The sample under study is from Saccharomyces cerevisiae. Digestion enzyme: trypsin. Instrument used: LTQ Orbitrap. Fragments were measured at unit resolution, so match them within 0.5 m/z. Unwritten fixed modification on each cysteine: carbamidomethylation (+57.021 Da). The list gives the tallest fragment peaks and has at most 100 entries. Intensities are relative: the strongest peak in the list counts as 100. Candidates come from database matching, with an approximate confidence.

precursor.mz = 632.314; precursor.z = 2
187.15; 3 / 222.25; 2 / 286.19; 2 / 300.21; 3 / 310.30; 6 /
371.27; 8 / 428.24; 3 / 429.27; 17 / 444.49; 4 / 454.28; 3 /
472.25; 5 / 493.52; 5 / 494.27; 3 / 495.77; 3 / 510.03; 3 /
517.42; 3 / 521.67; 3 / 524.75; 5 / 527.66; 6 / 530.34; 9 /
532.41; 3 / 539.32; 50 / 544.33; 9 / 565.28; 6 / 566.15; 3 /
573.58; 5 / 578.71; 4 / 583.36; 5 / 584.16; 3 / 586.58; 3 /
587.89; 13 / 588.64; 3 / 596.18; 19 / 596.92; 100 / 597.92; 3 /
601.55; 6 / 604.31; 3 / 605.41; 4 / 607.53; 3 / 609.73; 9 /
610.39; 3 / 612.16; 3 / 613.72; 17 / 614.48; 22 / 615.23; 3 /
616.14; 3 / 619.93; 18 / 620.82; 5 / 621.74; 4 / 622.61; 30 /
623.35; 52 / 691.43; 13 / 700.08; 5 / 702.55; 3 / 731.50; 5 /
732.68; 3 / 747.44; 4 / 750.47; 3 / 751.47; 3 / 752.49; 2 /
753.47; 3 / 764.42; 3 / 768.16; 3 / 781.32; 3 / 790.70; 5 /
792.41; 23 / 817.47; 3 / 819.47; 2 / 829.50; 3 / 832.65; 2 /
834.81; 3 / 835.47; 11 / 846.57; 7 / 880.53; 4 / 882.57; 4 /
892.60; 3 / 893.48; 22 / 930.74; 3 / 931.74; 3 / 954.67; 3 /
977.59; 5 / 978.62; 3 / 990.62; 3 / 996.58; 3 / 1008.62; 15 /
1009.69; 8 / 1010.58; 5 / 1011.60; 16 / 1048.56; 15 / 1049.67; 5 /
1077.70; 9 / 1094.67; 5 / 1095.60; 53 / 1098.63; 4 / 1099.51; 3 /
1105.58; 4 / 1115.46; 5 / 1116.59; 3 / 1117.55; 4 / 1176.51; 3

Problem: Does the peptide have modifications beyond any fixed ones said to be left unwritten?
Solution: Yes. What should be reported: a heavy SILAC label on K11.

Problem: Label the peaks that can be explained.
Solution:
y3 +LYK[+6.0201]: 429.27
y4 +D: 544.33
y5 +F: 691.43
y6 +T: 792.41
y7 +T: 893.48
y8 +D: 1008.62
y9 +S: 1095.60
y10++ +P: 596.92
b4: 371.27
b5 +T: 472.25
b8 +TFD: 835.47
y8-H2O: 990.62
y9-H2O: 1077.70
y9-H2O++: 539.32
y10-H2O++: 587.89
b5-H2O: 454.28
b8-H2O: 817.47
p-H2O++: 623.35
y8 M+1: 1009.69

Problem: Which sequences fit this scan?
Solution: APSDTTFDLYK[+6.0201] [0.99]

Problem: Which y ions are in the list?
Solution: y3, y4, y5, y6, y7, y8, y9 and y10.